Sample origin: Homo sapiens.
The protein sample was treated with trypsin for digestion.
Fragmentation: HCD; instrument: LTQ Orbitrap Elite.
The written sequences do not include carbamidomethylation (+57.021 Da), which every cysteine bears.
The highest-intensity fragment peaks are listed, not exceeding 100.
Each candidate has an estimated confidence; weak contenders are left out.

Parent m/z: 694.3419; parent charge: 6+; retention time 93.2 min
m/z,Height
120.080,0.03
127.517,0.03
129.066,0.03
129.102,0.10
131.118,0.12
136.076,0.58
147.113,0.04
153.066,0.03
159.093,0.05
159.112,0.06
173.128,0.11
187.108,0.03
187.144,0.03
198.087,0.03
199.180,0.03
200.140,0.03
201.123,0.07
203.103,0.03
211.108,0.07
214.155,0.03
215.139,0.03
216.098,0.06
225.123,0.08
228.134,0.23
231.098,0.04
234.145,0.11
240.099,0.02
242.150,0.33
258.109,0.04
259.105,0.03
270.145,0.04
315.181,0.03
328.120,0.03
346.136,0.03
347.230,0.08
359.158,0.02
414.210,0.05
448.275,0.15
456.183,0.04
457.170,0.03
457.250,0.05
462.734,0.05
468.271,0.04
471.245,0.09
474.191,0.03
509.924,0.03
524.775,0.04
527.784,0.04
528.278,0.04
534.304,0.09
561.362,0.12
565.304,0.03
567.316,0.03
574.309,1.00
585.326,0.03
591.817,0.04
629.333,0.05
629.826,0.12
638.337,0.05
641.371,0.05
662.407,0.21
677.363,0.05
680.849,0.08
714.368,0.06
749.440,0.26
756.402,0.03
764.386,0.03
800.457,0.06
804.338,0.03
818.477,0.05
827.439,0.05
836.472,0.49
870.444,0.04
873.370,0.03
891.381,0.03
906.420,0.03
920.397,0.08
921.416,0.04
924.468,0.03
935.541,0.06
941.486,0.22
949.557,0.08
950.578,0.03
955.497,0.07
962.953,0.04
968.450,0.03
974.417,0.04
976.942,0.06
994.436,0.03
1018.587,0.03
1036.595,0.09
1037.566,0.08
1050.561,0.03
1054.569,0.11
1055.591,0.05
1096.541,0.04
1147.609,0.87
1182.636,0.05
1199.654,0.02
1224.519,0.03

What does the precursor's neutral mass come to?
4160.008 Da, where the mass equals 6 times (m/z − 1.00728).

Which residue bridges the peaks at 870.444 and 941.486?
Gap of 71.042 observed, consistent with residue mass 71.037 for alanine (A).

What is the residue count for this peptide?
Residue count: 38.

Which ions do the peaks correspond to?
147.113 is y1+ +K, 234.145 is y2+ +S, 347.230 is y3+ +L, 448.275 is y4+ +T, 561.362 is y5+ +L, 662.407 is y6+ +T, 749.440 is y7+ +S, 836.472 is y8+ +S, 949.557 is y9+ +L, 1036.595 is y10+ +S, 1199.654 is y11+ +Y, 228.134 is b2+ +VQ, 414.210 is b3+ +W, 641.371 is b5+ +KV, 756.402 is b6+ +D, 870.444 is b7+ +N, 941.486 is b8+ +A, 471.245 is b8++, 1054.569 is b9+ +L, 527.784 is b9++, 1182.636 is b10+ +Q, 591.817 is b10++, 764.386 is b14++, 129.102 is y1-H2O+, 1018.587 is y10-H2O+, 211.108 is b2-NH3+, 924.468 is b8-NH3+, 462.734 is b8-NH3++, 200.140 is a2+, 159.112 is int. SV-CO, 173.128 is int. VT-CO, 187.108 is int. SV, 187.144 is int. TL-CO, 198.087 is int. QS-H2O, 201.123 is int. VT, 203.103 is int. TE-CO, 214.155 is int. LQ-CO, 215.139 is int. TL, 216.098 is int. QS, 231.098 is int. TE, 240.099 is int. QE-H2O, 242.150 is int. LQ, 258.109 is int. QE, 259.105 is int. SGN, 315.181 is int. WK, 346.136 is int. SGNS, 359.158 is int. TEQ, 136.076 is immonium Y, 159.093 is immonium W

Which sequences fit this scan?
VQWKVDNALQSGNSQESVTEQDSKDSTYSLSSTLTLSK (0.99)

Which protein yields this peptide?
Immunoglobulin kappa constant (IGKC, P01834), residues 39 to 76; the same sequence is also encoded elsewhere (other genes: 1).

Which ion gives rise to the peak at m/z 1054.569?
The ion at m/z 1054.569 is b9+, corresponding to the first 9 residues (VQWKVDNAL), charge 1+.

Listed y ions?
y1, y2, y3, y4, y5, y6, y7, y8, y9, y10 and y11.